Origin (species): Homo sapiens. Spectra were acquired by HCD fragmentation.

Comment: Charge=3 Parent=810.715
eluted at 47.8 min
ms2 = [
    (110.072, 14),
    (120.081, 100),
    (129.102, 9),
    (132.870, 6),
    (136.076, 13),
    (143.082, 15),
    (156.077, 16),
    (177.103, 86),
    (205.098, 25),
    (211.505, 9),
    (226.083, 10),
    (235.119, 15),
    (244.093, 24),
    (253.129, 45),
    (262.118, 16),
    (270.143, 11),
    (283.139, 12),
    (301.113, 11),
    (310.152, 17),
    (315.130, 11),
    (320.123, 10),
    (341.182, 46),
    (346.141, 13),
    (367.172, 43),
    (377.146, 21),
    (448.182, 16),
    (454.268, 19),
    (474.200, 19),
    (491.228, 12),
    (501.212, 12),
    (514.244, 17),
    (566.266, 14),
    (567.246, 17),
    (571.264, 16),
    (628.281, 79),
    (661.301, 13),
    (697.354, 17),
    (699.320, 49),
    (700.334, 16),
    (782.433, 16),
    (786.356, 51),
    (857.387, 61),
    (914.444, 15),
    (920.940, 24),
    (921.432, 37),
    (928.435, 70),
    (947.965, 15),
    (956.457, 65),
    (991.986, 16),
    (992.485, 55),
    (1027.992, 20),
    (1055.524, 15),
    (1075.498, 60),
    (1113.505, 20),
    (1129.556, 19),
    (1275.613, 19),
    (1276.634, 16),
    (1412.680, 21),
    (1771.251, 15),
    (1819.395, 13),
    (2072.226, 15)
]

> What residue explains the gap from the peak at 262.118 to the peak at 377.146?
The gap equals 115.028 and corresponds to aspartate (D), which has a residue mass of 115.027.

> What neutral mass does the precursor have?
M = (m/z − 1.00728) × 3 = 2429.123 Da.

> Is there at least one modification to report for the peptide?
Modifications to report: none.

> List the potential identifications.
GFGDAAAAASAQHSLFAASAGGFGGPH 99%

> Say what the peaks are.
ion	m/z
y1	156.08
y2	253.13
y3	310.15
y4	367.17
y5	514.24
y6	571.26
y7	628.28
y8	699.32
y9	786.36
y10	857.39
y11	928.44
y12	1075.50
y14	1275.61
y15	1412.68
y20^2	920.94
y21^2	956.46
y22^2	991.99
y25^2	1113.51
b2	205.10
b3	262.12
b4	377.15
b5	448.18
b8	661.30
y2-H2O	235.12
b6-H2O	501.21
b21-H2O^2	921.43
a2	177.10
internal-AA	143.08
internal-GDA	244.09
internal-GDAA	315.13
internal-FGD	320.12
immonium H	110.07
immonium F	120.08

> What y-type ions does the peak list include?
y1, y2, y3, y4, y5, y6, y7, y8, y9, y10, y11, y12, y14, y15, y20, y21, y22 and y25.

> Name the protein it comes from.
Zinc finger protein ZIC 1 (ZIC1, Q15915), residues 106 to 132.

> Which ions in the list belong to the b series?
b2, b3, b4, b5 and b8.